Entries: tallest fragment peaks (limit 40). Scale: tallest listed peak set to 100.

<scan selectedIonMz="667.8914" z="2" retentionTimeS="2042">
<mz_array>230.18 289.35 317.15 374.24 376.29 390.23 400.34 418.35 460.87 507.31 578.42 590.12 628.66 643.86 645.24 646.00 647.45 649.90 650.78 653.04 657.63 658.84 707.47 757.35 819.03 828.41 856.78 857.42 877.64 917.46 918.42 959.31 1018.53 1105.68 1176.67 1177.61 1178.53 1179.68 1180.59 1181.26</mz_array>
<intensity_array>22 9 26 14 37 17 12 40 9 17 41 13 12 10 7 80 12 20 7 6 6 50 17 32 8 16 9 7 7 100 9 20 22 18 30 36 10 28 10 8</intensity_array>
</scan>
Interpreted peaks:
376.29 → y1
507.31 → y2
578.42 → y3
707.47 → y4
917.46 → y6
1018.53 → y7
317.15 → b1
418.35 → b2
757.35 → b5
828.41 → b6
400.34 → b2-H2O
390.23 → a2
658.84 → parent-H2O²⁺
918.42 → y6 13C
Leading candidate: (tmt)-STPLEAMK(tmt)
Probability correct: 99%
Modified residues: a TMT 6/10/11-plex tag on the N-terminus and a TMT 6/10/11-plex tag on K8 | Formula: C53[13C]8H105N11[15N]2O17S | Share of listed intensity explained: 51% | Backbone bonds with an ion: 6 of 7 | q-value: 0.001 | Neutral mass: 1333.768 Da | Stretches of unproven order: P3-L4

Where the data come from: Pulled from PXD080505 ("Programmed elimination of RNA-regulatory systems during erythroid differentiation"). The study covers Homo sapiens and Mus musculus. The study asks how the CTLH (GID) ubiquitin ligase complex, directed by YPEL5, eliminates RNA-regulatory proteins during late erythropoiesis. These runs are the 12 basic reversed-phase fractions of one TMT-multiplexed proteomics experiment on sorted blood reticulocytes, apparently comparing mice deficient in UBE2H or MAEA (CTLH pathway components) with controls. The sample: material: sorted blood reticulocytes; method: TMT multiplexed, SPS-MS3 with FAIMS; fraction: BPRP fraction 08. Protein cleavage by trypsin. The spectra were recorded with CID fragmentation. The fragment scans are low resolution (about ±0.5 m/z).